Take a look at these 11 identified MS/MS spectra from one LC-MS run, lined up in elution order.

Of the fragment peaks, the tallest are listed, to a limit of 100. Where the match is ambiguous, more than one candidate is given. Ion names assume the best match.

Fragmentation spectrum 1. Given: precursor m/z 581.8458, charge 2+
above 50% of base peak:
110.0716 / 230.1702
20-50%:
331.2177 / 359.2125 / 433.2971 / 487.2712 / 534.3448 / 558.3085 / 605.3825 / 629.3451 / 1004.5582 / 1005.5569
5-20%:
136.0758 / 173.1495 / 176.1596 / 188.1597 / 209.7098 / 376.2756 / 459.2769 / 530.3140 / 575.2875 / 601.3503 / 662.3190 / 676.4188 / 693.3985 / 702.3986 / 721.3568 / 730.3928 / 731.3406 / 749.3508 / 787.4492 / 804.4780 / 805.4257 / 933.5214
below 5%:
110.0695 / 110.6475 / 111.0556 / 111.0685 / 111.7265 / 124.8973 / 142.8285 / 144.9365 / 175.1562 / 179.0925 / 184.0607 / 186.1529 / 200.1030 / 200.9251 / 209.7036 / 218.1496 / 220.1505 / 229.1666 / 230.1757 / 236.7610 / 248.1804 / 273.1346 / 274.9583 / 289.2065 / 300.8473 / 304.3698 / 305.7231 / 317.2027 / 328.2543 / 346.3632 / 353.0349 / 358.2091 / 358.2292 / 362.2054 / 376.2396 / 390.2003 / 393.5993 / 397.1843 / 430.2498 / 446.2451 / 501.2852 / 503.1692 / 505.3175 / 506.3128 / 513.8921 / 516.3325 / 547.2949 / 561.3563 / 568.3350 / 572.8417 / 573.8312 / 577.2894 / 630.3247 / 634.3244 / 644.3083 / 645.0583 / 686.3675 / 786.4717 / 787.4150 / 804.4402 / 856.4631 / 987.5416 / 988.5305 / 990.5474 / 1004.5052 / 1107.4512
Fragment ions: y1 at 376.2756, y2 at 433.2971, y3 at 534.3448, y4 at 605.3825, y5 at 676.4188, y6 at 804.4780, b1 at 359.2125, b2 at 487.2712, b3 at 558.3085, b4 at 629.3451, b5 at 730.3928, b6 at 787.4150, y3-18 at 516.3325, y6-18 at 786.4717, y6-17 at 787.4492, a1 at 331.2177, a2 at 459.2769, a3 at 530.3140, a4 at 601.3503, a5 at 702.3986, parent-18^2+ at 572.8417, tag ion at 230.1702
Possible identities: {"[+229.1629]-EQAATGK[+229.1629]": "99%"}
From protein: Eukaryotic translation initiation factor 2A (EIF2A, Q9BY44)

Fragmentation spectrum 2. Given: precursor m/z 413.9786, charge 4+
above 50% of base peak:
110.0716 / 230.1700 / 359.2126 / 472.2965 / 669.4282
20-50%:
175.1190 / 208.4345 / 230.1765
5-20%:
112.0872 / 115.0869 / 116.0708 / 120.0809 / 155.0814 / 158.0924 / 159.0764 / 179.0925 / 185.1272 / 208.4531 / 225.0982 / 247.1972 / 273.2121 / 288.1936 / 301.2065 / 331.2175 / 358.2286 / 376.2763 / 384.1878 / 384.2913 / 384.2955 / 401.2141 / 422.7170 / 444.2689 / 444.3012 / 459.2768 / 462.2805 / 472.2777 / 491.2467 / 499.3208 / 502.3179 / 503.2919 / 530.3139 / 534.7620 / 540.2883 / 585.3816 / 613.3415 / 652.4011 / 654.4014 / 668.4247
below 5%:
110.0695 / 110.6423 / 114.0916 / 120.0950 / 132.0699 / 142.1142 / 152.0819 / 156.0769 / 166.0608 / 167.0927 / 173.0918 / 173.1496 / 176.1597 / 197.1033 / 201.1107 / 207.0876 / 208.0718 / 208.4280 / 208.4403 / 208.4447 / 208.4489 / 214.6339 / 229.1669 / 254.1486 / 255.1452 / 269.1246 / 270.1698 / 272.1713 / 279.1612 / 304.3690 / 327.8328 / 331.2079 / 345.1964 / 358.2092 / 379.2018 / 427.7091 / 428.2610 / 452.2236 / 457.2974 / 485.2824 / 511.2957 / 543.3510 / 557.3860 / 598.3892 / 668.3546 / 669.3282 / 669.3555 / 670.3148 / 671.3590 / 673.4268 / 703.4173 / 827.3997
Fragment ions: y1 at 175.1190, y3 at 401.2141, y3^2+ at 201.1107, y4^2+ at 279.1612, y6^2+ at 379.2018, y7^2+ at 422.7170, y8^2+ at 491.2467, y8^3+ at 327.8328, y9^2+ at 534.7620, b1 at 359.2126, b2 at 472.2965, b3 at 585.3816, y1-17 at 158.0924, y3-17 at 384.1878, y4-17 at 540.2883, y5-17 at 669.3282, y7-17 at 827.3997, b4-18 at 654.4014, a1 at 331.2175, a2 at 444.3012, a3 at 557.3860, int(SA) at 159.0764, int(SH-28) at 197.1033, int(SH-18) at 207.0876, int(SH) at 225.0982, H immonium at 110.0716, R-17 immonium at 112.0872, tag ion at 230.1700
Possible identities: {"[+229.1629]-ELLSHSAERPER": "99%"}
From protein: Guanine nucleotide exchange factor VAV2 (VAV2, P52735)

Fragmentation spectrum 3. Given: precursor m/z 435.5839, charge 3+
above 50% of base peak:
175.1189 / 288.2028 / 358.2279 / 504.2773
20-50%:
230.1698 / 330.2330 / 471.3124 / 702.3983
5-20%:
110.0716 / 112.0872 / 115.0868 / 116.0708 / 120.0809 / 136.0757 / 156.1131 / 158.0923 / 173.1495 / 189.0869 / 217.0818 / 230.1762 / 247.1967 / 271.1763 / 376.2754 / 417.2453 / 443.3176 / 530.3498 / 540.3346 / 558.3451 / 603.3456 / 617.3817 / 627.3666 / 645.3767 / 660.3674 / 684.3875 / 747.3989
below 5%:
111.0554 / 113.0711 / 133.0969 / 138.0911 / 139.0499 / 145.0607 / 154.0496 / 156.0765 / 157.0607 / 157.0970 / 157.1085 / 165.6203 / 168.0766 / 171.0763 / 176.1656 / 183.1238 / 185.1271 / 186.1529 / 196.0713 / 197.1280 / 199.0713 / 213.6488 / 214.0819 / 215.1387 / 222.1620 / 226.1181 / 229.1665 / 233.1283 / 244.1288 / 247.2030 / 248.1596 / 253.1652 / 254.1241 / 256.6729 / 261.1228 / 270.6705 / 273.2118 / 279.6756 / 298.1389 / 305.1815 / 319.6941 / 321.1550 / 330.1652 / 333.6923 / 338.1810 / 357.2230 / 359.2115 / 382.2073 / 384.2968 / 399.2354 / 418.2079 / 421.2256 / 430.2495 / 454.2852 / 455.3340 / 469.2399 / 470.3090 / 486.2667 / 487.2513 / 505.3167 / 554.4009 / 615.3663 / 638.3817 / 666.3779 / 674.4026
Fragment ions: y1 at 175.1189, y2 at 288.2028, y3 at 417.2453, y4 at 504.2773, y5 at 603.3456, y6 at 660.3674, y7 at 747.3989, b1 at 358.2279, b2 at 471.3124, b3 at 558.3451, b4 at 645.3767, b5 at 702.3983, y1-18 at 157.1085, y1-17 at 158.0923, y2-17 at 271.1763, y3-18 at 399.2354, y4-18 at 486.2667, y4-17 at 487.2513, y4-17^2+ at 244.1288, b2-17 at 454.2852, b3-18 at 540.3346, b4-18 at 627.3666, b5-18 at 684.3875, a1 at 330.2330, a2 at 443.3176, a3 at 530.3498, a4 at 617.3817, a5 at 674.4026, int(SG) at 145.0607, int(GV) at 157.0970, int(SE-28) at 189.0869, int(SE-18) at 199.0713, int(SE) at 217.0818, int(SEI) at 330.1652, R-17 immonium at 112.0872, tag ion at 230.1698
Possible identities: {"[+229.1629]-QLSSGVSEIR": "99%"}
From protein: Heat shock protein beta-1 (HSPB1, P04792)

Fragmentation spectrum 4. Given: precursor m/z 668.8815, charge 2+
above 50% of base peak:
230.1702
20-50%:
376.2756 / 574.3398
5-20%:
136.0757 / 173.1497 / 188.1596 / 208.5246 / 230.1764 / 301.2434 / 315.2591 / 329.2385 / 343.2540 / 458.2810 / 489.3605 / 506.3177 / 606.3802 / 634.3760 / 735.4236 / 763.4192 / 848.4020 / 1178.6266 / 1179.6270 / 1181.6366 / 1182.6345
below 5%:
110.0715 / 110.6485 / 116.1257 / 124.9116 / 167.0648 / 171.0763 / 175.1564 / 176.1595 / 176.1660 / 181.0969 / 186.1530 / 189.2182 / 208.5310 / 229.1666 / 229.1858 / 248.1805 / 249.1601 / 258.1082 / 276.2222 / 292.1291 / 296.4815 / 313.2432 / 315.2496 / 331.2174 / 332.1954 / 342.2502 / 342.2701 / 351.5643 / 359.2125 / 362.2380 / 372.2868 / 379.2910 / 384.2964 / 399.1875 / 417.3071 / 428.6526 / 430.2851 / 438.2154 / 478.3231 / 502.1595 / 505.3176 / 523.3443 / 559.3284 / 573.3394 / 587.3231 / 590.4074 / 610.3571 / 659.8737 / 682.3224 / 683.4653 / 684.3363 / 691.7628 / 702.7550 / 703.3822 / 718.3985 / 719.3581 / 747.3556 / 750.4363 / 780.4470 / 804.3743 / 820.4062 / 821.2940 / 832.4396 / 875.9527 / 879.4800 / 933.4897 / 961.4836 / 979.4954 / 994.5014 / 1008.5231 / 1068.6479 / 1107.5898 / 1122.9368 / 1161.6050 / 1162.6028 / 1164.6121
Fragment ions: y1 at 376.2756, y2 at 489.3605, y3 at 590.4074, y4 at 750.4363, y5 at 879.4800, y6 at 1008.5231, b1 at 329.2385, b2 at 458.2810, b3 at 587.3231, b4 at 747.3556, b5 at 848.4020, b6 at 961.4836, a1 at 301.2434, a2 at 430.2851, a3 at 559.3284, a4 at 719.3581, a5 at 820.4062, a6 at 933.4897, parent-18^2+ at 659.8737, tag ion at 230.1702
Possible identities: {"[+229.1629]-VEEC[+57.0215]TLK[+229.1629]": "99%"}
From protein: Guanine nucleotide exchange factor VAV2 (VAV2, P52735)

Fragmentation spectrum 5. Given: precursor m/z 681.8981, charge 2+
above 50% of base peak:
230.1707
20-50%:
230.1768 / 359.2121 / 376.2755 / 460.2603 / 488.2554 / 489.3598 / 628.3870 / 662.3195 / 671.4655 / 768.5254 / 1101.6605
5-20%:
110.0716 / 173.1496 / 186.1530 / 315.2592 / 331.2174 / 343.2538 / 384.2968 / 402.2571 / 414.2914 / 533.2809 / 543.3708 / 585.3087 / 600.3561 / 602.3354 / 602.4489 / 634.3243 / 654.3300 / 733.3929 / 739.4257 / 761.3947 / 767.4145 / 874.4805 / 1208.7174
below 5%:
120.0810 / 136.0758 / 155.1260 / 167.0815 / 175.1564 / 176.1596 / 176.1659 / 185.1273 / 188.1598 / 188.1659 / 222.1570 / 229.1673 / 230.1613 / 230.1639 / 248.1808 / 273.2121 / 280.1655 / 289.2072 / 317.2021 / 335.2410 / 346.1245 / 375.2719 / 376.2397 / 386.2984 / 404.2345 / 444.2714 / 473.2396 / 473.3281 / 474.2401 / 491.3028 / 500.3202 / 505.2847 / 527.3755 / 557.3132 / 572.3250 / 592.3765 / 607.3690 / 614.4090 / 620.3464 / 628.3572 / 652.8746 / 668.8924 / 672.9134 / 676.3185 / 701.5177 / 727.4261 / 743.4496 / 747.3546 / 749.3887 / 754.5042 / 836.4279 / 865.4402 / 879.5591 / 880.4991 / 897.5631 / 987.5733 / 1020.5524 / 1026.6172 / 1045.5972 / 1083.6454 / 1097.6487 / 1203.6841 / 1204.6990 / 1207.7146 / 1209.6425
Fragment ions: y1 at 376.2755, y2 at 491.3028, y3 at 620.3464, y4 at 749.3887, y5 at 836.4279, b1 at 343.2538, b2 at 414.2914, b3 at 527.3755, b4 at 614.4090, b5 at 743.4496, y3-18 at 602.3354, a1 at 315.2592, a2 at 386.2984, tag ion at 230.1707
Possible identities: {"[+229.1629]-LALSEEDK[+229.1629]": "90%"}
From protein: Fatty acyl-CoA reductase 1 (FAR1, Q8WVX9)

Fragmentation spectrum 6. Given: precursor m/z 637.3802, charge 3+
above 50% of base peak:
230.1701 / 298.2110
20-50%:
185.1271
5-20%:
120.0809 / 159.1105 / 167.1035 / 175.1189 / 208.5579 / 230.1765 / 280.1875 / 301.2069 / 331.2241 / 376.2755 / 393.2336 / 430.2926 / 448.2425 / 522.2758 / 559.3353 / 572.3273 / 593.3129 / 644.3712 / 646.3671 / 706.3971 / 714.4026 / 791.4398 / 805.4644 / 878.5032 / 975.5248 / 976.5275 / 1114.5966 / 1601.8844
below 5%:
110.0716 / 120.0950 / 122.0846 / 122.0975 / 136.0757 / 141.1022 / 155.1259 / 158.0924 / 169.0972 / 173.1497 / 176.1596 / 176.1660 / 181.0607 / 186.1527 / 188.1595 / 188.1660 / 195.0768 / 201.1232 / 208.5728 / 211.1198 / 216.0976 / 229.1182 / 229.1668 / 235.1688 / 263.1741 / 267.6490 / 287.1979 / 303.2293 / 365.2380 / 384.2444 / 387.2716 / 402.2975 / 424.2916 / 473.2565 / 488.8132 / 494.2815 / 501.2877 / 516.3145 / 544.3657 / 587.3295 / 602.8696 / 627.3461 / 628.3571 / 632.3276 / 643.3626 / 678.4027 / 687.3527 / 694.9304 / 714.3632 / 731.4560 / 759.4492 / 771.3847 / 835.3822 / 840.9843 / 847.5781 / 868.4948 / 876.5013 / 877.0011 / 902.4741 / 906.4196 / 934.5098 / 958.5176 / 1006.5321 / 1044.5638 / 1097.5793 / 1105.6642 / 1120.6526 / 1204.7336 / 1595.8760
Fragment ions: y1 at 376.2755, y3 at 847.5781, y3^2+ at 424.2916, y4^2+ at 488.8132, y5 at 1105.6642, y6 at 1204.7336, y6^2+ at 602.8696, y8^2+ at 694.9304, y9^2+ at 759.4492, b1 at 393.2336, b2 at 522.2758, b3 at 593.3129, b4 at 706.3971, b5 at 805.4644, b6 at 934.5098, a1 at 365.2380, a2 at 494.2815, a4 at 678.4027, Y immonium at 136.0757, tag ion at 230.1701
Possible identities: {"[+229.1629]-YEAIVEENK[+229.1629]K[+229.1629]": "99%"}
From protein: c-Myc-binding protein (MYCBP, Q99417)
Likely interfering peptide: [+229.1629]-AM[+15.9949]SQDGASQFQEVIR, 3+, precursor 637.99. Ions: y1 at 175.1189, y3 at 387.2716, b2 at 448.2425, y4 at 516.3145, y5 at 644.3712, y6 at 791.4398, b6 at 835.3822, b7 at 906.4196, y8 at 1006.5321

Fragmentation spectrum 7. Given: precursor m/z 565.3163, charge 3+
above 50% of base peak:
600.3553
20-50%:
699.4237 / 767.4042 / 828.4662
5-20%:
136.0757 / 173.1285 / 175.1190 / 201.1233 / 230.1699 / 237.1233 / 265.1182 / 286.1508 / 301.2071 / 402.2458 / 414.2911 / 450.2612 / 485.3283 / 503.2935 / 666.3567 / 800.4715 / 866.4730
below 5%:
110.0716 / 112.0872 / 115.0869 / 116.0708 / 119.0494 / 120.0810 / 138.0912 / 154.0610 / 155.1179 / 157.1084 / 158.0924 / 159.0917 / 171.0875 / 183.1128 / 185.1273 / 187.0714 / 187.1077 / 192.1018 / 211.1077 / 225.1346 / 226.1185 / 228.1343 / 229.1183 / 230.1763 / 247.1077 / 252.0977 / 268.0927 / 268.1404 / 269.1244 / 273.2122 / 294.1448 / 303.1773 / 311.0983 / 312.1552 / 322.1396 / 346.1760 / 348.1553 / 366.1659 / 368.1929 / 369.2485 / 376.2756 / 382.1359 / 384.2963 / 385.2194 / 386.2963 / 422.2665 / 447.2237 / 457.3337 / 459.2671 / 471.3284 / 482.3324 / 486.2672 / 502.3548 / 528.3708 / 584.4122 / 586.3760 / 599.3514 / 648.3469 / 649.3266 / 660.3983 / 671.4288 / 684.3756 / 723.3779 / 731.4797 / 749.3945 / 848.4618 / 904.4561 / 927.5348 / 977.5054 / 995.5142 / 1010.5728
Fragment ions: y1 at 175.1190, y2 at 303.1773, y3 at 402.2458, y4 at 503.2935, y5 at 666.3567, y6 at 767.4042, y7 at 866.4730, y8 at 995.5142, b1 at 301.2071, b2 at 414.2911, b3 at 485.3283, b4 at 600.3553, b5 at 699.4237, b6 at 828.4662, b7 at 927.5348, y1-18 at 157.1084, y1-17 at 158.0924, y2-17 at 286.1508, y3-17 at 385.2194, y4-17 at 486.2672, y5-18 at 648.3469, y5-17 at 649.3266, y6-18 at 749.3945, y7-18 at 848.4618, y8-18 at 977.5054, b8-18 at 1010.5728, a1 at 273.2122, a2 at 386.2963, a3 at 457.3337, a5 at 671.4288, a6 at 800.4715, int(VT-28) at 173.1285, int(VT-18) at 183.1128, int(LA) at 185.1273, int(AD) at 187.0714, int(VT) at 201.1233, int(VE-18) at 211.1077, int(VQ) at 228.1343, int(VE) at 229.1183, int(TY-28) at 237.1233, int(TY-18) at 247.1077, int(TY) at 265.1182, int(TYT-18) at 348.1553, int(TYT) at 366.1659, R-17 immonium at 112.0872, Y immonium at 136.0757, tag ion at 230.1699
Possible identities: {"[+229.1629]-ALADVEVTYTVQR": "99%"}
From protein: Thimet oligopeptidase (THOP1, P52888)

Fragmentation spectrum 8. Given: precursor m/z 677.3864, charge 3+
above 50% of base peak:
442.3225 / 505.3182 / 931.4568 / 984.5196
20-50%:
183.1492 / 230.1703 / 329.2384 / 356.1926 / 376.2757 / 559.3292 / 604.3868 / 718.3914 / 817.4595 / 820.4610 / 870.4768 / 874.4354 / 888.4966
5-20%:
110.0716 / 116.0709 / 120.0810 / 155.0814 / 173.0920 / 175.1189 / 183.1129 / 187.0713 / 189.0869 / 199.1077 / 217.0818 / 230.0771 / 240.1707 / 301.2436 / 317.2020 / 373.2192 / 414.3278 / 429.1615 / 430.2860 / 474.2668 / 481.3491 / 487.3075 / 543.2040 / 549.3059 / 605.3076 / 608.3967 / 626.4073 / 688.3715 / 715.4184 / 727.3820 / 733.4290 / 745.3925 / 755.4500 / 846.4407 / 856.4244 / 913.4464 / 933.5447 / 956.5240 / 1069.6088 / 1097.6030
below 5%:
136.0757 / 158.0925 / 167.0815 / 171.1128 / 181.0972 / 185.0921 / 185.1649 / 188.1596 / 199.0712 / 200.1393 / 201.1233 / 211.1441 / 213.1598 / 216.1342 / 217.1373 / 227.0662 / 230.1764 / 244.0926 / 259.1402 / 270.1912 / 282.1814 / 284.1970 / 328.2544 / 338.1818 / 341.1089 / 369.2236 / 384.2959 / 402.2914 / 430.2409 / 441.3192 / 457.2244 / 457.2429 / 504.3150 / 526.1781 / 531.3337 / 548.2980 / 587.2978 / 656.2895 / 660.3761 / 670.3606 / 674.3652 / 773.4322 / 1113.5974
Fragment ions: y1 at 376.2757, y2 at 505.3182, y3 at 604.3868, y4 at 733.4290, y5 at 820.4610, y6 at 933.5447, b1 at 329.2384, b2 at 442.3225, b4 at 626.4073, b5 at 755.4500, b6 at 870.4768, b7 at 984.5196, b8 at 1097.6030, y2-18 at 487.3075, y4-18 at 715.4184, b4-18 at 608.3967, a1 at 301.2436, a2 at 414.3278, a7 at 956.5240, a8 at 1069.6088, int(PS-18) at 167.0815, int(IS-18) at 183.1129, int(IP-28) at 183.1492, int(PS) at 185.0921, int(SE-28) at 189.0869, int(SE-18) at 199.0712, int(IS) at 201.1233, int(IP) at 211.1441, int(SE) at 217.0818, int(DN) at 230.0771, int(PSED) at 429.1615, int(PSEDN) at 543.2040, int(PSEDNL) at 656.2895, tag ion at 230.1703
Possible identities: {"[+229.1629]-VIPSEDNLISEVEK[+229.1629]": "99%"}
From protein: Phosphatidate phosphatase LPIN2 (LPIN2, Q92539)

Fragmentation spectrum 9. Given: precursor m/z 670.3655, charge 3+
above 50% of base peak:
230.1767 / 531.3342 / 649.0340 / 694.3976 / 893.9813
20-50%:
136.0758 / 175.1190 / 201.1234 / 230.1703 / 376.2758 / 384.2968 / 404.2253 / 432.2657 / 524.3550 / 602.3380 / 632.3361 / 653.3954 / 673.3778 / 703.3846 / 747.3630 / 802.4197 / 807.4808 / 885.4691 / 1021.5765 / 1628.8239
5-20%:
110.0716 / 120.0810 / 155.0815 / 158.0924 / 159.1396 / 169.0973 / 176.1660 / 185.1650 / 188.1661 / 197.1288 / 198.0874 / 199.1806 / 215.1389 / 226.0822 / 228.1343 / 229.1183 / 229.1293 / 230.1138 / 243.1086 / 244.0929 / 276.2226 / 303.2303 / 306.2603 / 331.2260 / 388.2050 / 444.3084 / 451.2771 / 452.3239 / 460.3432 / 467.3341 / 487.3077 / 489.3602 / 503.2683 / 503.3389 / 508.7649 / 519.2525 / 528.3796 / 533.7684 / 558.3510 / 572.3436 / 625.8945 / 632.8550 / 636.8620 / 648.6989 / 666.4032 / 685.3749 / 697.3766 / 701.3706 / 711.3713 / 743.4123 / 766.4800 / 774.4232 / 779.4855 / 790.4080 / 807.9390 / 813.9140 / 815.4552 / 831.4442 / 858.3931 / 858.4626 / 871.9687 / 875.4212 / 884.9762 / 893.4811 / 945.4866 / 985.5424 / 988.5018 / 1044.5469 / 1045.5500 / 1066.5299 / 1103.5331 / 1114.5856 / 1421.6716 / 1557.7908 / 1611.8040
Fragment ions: y1 at 175.1190, y4 at 404.2253, y5 at 519.2525, y6 at 632.3361, y7 at 747.3630, y8 at 875.4212, y9 at 988.5018, y10 at 1103.5331, b2 at 432.2657, b3 at 531.3342, b4 at 694.3976, b5 at 807.4808, b7 at 1021.5765, y1-17 at 158.0924, y2-17 at 229.1293, y8-17 at 858.3931, a3 at 503.3389, a4 at 666.4032, a5 at 779.4855, int(SAA) at 230.1138, Y immonium at 136.0758, tag ion at 230.1703
Possible identities: {"[+229.1629]-TTVYIVDIQDIDSAAR": "99%"}
From protein: Cadherin-related family member 2 (CDHR2, Q9BYE9)

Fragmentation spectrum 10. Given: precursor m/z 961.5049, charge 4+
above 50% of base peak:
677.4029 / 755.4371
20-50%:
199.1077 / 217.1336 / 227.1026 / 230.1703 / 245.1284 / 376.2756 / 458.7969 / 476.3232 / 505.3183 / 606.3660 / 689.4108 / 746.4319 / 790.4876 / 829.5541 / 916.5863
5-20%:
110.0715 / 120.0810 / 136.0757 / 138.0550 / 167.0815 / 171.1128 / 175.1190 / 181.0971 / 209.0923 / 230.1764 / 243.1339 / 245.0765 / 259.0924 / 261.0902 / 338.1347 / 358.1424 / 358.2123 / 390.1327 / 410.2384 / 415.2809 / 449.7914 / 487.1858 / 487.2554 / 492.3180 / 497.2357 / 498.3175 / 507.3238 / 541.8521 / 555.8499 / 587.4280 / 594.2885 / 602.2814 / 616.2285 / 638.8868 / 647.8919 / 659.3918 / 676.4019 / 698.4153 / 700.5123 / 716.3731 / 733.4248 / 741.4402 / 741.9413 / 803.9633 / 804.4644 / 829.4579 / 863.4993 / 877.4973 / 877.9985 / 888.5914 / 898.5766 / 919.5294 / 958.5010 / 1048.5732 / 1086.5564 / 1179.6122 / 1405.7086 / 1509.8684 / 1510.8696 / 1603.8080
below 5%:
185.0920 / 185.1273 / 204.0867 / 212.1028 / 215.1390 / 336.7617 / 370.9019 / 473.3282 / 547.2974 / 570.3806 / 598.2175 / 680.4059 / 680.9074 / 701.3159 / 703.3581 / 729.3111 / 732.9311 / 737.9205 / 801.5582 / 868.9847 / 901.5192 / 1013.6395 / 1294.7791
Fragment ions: y1 at 376.2756, y2 at 505.3183, y3 at 606.3660, y4 at 677.4029, y5 at 790.4876, y6 at 919.5294, y7 at 1048.5732, y8 at 1179.6122, y10 at 1405.7086, y10^2+ at 703.3581, y12 at 1603.8080, b1 at 587.4280, b2 at 700.5123, b3 at 829.5541, b3^2+ at 415.2809, b4 at 916.5863, b4^2+ at 458.7969, b5 at 1013.6395, b5^2+ at 507.3238, b6^2+ at 555.8499, b8 at 1294.7791, b8^2+ at 647.8919, b9^2+ at 698.4153, b10 at 1509.8684, b10^2+ at 755.4371, b11^2+ at 803.9633, b12^2+ at 877.4973, y4-18 at 659.3918, y6-18 at 901.5192, b4-18 at 898.5766, b4-18^2+ at 449.7914, b5-18^2+ at 498.3175, b8-18^2+ at 638.8868, b9-18^2+ at 689.4108, b10-18^2+ at 746.4319, b12-17^2+ at 868.9847, a3 at 801.5582, a4 at 888.5914, int(SP-18) at 167.0815, int(PT-28) at 171.1128, int(PT-18) at 181.0971, int(SP) at 185.0920, int(LA) at 185.1273, int(PT) at 199.1077, int(EP-18) at 209.0923, int(NP) at 212.1028, int(LE-28) at 215.1390, int(PF-28) at 217.1336, int(EP) at 227.1026, int(LE) at 243.1339, int(ED) at 245.0765, int(PF) at 245.1284, int(EE) at 259.0924, int(EM) at 261.0902, int(PEM) at 358.1424, int(PFL) at 358.2123, int(EME) at 390.1327, int(PEME) at 487.1858, int(PFLE) at 487.2554, int(PPSTN) at 497.2357, int(PPPSTN) at 594.2885, int(PFLED) at 602.2814, int(PEMEE) at 616.2285, int(PEMEEL) at 729.3111, F immonium at 120.0810, tag ion at 230.1703, b11^2+ iso1 at 804.4644, b12^2+ iso1 at 877.9985, b10 iso1 at 1510.8696
Possible identities: {"[+229.1629]-K[+229.1629]LESPPPSTNPFLEDEPTPEMEELATEK[+229.1629]": "99%"}
From protein: Vacuolar protein sorting-associated protein 53 homolog (VPS53, Q5VIR6)

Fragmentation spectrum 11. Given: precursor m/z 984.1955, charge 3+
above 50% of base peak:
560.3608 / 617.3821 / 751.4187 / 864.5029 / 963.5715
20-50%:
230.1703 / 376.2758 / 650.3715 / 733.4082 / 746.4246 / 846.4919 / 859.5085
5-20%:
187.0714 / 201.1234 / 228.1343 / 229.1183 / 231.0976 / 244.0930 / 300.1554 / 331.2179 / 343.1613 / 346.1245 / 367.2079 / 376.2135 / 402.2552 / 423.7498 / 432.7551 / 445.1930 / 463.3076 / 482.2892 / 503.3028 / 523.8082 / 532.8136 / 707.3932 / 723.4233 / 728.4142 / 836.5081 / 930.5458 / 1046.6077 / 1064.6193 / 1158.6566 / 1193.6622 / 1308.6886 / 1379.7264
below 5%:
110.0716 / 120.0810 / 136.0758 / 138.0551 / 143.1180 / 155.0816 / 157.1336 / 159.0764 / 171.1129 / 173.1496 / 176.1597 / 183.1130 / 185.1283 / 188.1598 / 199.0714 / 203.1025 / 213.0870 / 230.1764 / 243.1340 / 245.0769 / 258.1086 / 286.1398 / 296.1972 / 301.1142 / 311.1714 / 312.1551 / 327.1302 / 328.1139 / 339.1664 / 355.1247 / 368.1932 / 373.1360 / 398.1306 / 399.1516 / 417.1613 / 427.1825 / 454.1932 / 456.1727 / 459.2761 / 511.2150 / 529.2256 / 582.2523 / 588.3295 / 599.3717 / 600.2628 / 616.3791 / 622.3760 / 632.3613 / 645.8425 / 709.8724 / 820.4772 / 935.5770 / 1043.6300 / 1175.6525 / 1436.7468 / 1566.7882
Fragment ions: y1 at 376.2758, y2 at 463.3076, y3 at 560.3608, y4 at 617.3821, y5 at 746.4246, y6 at 859.5085, y7 at 930.5458, y8 at 1043.6300, y9 at 1158.6566, b1 at 331.2179, b2 at 402.2552, b3 at 503.3028, b4 at 650.3715, b5 at 751.4187, b6 at 864.5029, b7 at 963.5715, b8 at 1064.6193, b9 at 1193.6622, b10 at 1308.6886, b11 at 1379.7264, b12 at 1436.7468, y4-18 at 599.3717, y5-18 at 728.4142, b4-18 at 632.3613, b5-18 at 733.4082, b6-18 at 846.4919, b8-18 at 1046.6077, b9-18 at 1175.6525, a4 at 622.3760, a5 at 723.4233, a6 at 836.5081, a7 at 935.5770, int(GL-28) at 143.1180, int(GP) at 155.0816, int(LA-28) at 157.1336, int(DA-28) at 159.0764, int(GL) at 171.1129, int(VT-18) at 183.1130, int(LA) at 185.1283, int(DA) at 187.0714, int(VT) at 201.1234, int(TE-28) at 203.1025, int(TE-18) at 213.0870, int(GGL) at 228.1343, int(LD) at 229.1183, int(TE) at 231.0976, int(IE) at 243.1340, int(DAG) at 244.0930, int(ED) at 245.0769, int(AGE) at 258.1086, int(GLD) at 286.1398, int(DLA) at 300.1554, int(GEGG) at 301.1142, int(TED-18) at 328.1139, int(GGLD) at 343.1613, int(TED) at 346.1245, int(EDAG) at 373.1360, int(TEDA) at 417.1613, int(VTED) at 445.1930, F immonium at 120.0810, tag ion at 230.1703
Possible identities: {"[+229.1629]-TATFTIVTEDAGEGGLDLAIEGPSK[+229.1629]": "99%"}
From protein: Filamin-B (FLNB, O75369)

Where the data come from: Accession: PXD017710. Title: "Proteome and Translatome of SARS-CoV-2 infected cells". Sample: Homo sapiens. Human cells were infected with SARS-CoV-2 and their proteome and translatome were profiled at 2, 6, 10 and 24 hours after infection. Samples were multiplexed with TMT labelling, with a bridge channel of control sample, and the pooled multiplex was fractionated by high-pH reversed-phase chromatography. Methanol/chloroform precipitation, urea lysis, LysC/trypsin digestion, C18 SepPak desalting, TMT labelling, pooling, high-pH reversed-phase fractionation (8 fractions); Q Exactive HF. Sample details: run type: fraction series; material: cells; fraction: 3. Protein digestion was performed with trypsin. Fragmentation by HCD; spectra measured on Q Exactive HF.